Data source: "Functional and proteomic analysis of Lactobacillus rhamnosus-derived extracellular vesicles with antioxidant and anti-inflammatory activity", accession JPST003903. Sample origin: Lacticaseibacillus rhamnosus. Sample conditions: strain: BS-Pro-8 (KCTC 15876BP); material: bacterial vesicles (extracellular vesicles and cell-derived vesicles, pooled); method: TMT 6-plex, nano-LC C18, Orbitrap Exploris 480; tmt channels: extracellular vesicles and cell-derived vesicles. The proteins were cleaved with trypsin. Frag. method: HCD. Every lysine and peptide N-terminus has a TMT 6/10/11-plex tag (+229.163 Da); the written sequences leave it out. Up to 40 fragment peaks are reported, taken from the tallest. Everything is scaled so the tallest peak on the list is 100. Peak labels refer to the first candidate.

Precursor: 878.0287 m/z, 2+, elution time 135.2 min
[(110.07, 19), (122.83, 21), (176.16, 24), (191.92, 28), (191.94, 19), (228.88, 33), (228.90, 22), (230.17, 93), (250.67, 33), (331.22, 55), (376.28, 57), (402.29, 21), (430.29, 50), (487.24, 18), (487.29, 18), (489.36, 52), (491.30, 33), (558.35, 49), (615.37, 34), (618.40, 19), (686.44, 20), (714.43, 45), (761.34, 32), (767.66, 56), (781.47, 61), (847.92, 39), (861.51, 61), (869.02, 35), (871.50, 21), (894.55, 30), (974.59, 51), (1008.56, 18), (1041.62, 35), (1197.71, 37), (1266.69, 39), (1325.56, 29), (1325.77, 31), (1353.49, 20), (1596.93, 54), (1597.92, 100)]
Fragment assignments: y1 +K at 376.28, y2 +L at 489.36, y3 +E at 618.40, y4 +Y at 781.47, y5 +I at 894.55, y6 +F at 1041.62, y8 +GV at 1197.71, y9 +Q at 1325.77, b1 +T at 331.22, b2 +V at 430.29, b3 +Q at 558.35, b4 +G at 615.37, b5 +V at 714.43, b6 +F at 861.51, b7 +I at 974.59, b9 +YE at 1266.69, a2 at 402.29, a5 at 686.44, p-H2O²⁺ at 869.02, whole tag at 230.17
Leading candidate: TVQGVFIYELK
P(correct): 0.99
Modifications: only the fixed ones; Chemical formula: C78[13C]8H137N15[15N]2O21; Precursor mass error: +2.5 ppm; Bond coverage: 10 of 10; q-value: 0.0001; Measured neutral mass: 1754.043 Da